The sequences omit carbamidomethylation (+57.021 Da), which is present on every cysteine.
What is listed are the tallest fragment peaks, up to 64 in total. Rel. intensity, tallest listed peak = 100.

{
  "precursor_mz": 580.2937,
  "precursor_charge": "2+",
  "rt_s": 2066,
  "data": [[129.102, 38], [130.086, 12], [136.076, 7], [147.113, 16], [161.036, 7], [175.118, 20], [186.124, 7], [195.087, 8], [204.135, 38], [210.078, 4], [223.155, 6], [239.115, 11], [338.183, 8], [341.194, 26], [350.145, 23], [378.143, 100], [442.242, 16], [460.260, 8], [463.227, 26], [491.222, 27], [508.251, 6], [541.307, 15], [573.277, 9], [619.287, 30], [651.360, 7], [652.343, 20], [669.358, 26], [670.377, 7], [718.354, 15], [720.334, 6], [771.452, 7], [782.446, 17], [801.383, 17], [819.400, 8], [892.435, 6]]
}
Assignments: {"147.113": "y1", "204.135": "y2", "341.194": "y3", "442.242": "y4", "541.307": "y5", "782.446": "y7", "460.260": "y8^2", "378.143": "b3", "491.222": "b4", "619.287": "b5", "718.354": "b6", "819.400": "b7", "129.102": "y1-18", "130.086": "y1-17", "186.124": "y2-18", "651.360": "y6-18", "652.343": "y6-17", "801.383": "b7-18", "350.145": "a3", "463.227": "a4", "195.087": "internal HG", "239.115": "internal TH", "338.183": "internal VTH", "508.251": "internal EHIQ"}
Peptide candidates:
- (-17.03)-QEHIQVTHGK (99%)
PTMs: cyclisation to pyroglutamate on the N-terminus
Formula: C50H78N16O16
Share of listed intensity explained: 83%
Protein: Titin (Ttn, A0A8I5ZU83)
Measured neutral mass: 1158.573 Da
Order not fixed by the main ion series: Q1-E2

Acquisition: Material from Rattus norvegicus was analysed. Digestion of the proteins employed trypsin. MS instrument: Q Exactive.